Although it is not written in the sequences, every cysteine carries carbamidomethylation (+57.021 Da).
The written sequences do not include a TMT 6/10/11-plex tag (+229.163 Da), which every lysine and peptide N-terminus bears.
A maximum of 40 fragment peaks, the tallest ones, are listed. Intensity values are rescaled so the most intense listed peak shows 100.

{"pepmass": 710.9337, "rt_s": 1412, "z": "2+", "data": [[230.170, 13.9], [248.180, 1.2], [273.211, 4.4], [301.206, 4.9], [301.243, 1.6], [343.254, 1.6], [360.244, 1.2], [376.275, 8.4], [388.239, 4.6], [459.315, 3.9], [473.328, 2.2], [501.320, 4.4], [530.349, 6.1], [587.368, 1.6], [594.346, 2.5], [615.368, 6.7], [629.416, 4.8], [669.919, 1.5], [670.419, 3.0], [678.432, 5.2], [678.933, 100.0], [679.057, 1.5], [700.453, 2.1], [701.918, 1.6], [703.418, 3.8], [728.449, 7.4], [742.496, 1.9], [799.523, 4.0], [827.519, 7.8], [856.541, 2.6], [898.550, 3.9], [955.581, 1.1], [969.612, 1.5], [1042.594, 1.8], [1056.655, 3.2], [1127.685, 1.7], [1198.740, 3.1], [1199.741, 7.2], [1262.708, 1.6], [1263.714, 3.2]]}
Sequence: ASLNLVAM[+15.9949]K (firm)
Modified residues: oxidation on M8
Formula: C57[13C]8H115N13[15N]2O17S
Monoisotopic mass: 1419.8525 Da
Error: +0.2 ppm
Intensity explained: 82%
Bonds covered: 8 of 8
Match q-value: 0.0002
Protein: Fatty acid synthase (FASN, P12276)
Order taken from the database: none
Ion assignments:
230.170: cleaved tag
273.211: a1
301.206: b1
360.244: a2
376.275: y1
388.239: b2
473.328: a3
501.320: b3
530.349: y3-CH4SO
587.368: a4
594.346: y3
615.368: b4
629.416: y4-CH4SO
678.933: precursor-CH4SO(2+)
700.453: a5
701.918: precursor-H2O(2+)
728.449: b5
742.496: y5-CH4SO
799.523: a6
827.519: b6
856.541: y6-CH4SO
898.550: b7
1056.655: y8-CH4SO

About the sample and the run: The material is from Gallus gallus. Sample conditions: strain: specific-pathogen-free chicken; material: bursa of Fabricius; fraction: 5. Peptides were generated by digestion with trypsin. Mass spectrometer Q Exactive Plus, fragmentation HCD.